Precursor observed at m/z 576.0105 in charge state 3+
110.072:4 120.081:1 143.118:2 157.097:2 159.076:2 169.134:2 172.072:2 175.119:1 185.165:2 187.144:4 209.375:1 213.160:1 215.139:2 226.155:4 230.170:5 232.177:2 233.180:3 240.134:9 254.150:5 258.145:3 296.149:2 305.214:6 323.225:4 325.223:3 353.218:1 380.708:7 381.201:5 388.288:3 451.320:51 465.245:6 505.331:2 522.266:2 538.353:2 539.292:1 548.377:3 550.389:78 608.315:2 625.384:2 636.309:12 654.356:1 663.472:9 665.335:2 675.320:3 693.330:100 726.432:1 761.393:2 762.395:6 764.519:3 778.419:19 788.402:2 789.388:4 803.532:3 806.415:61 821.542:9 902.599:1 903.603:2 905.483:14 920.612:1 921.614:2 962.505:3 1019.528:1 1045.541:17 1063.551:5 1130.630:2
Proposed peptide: (tmtpro)-C(cam)GNGIVGTIVK(tmtpro)
Probability correct: 0.99
Elemental formula: C63[13C]14H134N16[15N]4O21S | Calculated mass: 1725.0104 Da | Precursor error: -0.4 ppm | Matched intensity: 84% | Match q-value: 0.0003 | Taxon: Python bivittatus
Fragment matches: y1 = 451.320; y2 = 550.389; y3 = 663.472; y4 = 764.519; y5 = 821.542; y6 = 920.612; b1 = 465.245; b2 = 522.266; b3 = 636.309; b4 = 693.330; b5 = 806.415; b6 = 905.483; b7 = 962.505; b8 = 1063.551; y5-18 = 803.532; y6-18 = 902.599; b4-18 = 675.320; b5-18 = 788.402; b5-17 = 789.388; b8-18 = 1045.541; a3 = 608.315; a4 = 665.335; a5 = 778.419; VG internal = 157.097; GT internal = 159.076; GN internal = 172.072; IV-28 internal = 185.165; TI-28 internal = 187.144; IV internal = 213.160; TI internal = 215.139; VGT-18 internal = 240.134; VGT internal = 258.145; whole tag = 305.214

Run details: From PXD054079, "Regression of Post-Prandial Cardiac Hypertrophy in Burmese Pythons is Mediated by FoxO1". Taxon: Python bivittatus. Recorded for this sample: material: heart ventricle tissue; mixed: pooled feeding timepoints (TMT multiplex). Protease: trypsin. The data come from Q Exactive HF-X. These are deconvoluted peaks, so an ion of higher charge, the precursor included, can appear at its 1+ m/z.